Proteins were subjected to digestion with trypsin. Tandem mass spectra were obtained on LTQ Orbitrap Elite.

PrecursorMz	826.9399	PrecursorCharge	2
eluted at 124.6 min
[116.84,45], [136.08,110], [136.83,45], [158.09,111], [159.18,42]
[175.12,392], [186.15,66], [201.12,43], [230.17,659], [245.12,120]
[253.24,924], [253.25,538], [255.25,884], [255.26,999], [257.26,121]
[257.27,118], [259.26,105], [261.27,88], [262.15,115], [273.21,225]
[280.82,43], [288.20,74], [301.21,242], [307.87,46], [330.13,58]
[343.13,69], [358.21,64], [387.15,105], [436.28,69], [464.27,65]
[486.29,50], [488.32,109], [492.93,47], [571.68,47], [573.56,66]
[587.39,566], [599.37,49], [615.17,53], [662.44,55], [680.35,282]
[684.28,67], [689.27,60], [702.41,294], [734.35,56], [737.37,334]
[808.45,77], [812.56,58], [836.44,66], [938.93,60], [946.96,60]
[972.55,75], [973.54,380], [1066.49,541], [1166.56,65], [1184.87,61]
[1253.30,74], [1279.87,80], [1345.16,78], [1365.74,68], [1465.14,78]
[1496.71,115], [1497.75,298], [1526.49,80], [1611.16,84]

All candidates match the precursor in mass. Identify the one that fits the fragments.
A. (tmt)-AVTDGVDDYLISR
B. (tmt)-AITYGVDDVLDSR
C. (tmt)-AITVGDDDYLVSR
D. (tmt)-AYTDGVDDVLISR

Choice D ((tmt)-AYTDGVDDVLISR). A count of matched b and y ions gives 4 for A, 3 for B, 3 for C and 12 for D.

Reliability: very high
Marked peaks: [(136.08, "Y immonium"), (158.09, "y1-NH3"), (175.12, "y1"), (230.17, "intact tag"), (245.12, "y2-NH3"), (262.15, "y2"), (273.21, "a1"), (301.21, "b1"), (330.13, "internal-VDD"), (358.21, "y3-NH3"), (387.15, "internal-DGVD"), (436.28, "a2"), (464.27, "b2"), (488.32, "y4"), (587.39, "y5"), (680.35, "b4"), (702.41, "y6"), (737.37, "b5"), (808.45, "a6"), (836.44, "b6"), (973.54, "y9"), (1066.49, "b8")]